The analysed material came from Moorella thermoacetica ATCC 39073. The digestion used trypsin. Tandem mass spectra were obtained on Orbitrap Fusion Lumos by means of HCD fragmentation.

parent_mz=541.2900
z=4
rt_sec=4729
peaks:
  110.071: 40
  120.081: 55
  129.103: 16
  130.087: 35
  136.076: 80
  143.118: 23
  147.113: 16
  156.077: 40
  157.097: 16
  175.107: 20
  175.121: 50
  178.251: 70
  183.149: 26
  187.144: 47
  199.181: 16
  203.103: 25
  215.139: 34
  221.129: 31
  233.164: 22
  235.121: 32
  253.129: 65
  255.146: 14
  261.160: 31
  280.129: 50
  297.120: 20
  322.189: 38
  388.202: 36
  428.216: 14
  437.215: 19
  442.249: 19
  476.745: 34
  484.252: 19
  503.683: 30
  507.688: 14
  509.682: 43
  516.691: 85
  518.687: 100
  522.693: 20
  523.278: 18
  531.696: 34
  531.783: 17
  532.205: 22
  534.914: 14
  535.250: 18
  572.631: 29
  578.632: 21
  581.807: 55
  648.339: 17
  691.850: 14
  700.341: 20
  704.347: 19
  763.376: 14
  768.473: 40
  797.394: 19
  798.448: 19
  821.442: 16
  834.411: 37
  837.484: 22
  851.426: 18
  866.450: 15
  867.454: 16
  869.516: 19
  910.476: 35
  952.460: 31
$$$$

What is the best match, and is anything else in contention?
TTILHTLGYPLTFSHNIPH [confident]

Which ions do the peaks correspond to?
{"136.08": "imm. Y", "253.13": "y2", "120.08": "imm. F", "581.81": "y10++", "110.07": "imm. H", "156.08": "y1", "388.20": "y10+++", "476.75": "y8++", "235.12": "y2-H2O", "952.46": "y8", "203.10": "b2", "837.48": "b8", "578.63": "y15+++", "175.11": "a2", "704.35": "y6", "851.43": "y7", "867.45": "y15++", "691.85": "y12++"}

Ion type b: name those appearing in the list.
b2 and b8.